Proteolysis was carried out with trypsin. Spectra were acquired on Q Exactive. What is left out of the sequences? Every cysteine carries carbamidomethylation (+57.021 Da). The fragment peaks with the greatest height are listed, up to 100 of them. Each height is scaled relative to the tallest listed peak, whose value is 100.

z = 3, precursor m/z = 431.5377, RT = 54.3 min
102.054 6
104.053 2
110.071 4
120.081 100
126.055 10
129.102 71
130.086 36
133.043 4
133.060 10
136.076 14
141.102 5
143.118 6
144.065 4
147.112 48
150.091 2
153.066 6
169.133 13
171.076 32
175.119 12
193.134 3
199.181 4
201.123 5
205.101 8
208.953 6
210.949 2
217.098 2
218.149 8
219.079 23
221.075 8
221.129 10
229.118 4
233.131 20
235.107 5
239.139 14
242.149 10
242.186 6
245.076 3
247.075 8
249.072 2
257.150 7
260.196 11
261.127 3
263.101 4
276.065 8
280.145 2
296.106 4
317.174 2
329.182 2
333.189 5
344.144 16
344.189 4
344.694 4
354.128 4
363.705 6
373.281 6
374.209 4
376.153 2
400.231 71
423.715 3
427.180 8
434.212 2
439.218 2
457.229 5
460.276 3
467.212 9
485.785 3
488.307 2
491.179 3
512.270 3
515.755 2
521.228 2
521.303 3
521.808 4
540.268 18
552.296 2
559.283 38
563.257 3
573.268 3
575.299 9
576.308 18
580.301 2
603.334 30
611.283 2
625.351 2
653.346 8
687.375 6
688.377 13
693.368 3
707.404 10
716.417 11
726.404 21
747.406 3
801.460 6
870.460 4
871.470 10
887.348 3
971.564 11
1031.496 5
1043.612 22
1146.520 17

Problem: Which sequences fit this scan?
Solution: FDCYGKDFIK
Estimated confidence: 99%

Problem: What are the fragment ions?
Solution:
- 147.11: y1 +K
- 260.20: y2 +I
- 707.40: y6
- 870.46: y7 +Y
- 515.76: y8²⁺ +C
- 573.27: y9²⁺ +D
- 263.10: b2 +FD
- 129.10: y1-H2O
- 130.09: y1-NH3
- 242.19: y2-H2O
- 235.11: a2
- 120.08: immonium F
- 133.04: immonium C(cam)
- 136.08: immonium Y
Likely interfering peptide: M[Oxidation]LDDLIK [z=2] - b2 261.13, y3 373.28, b3 376.15, y4 488.31, b4 491.18, y5 603.33, y6 716.42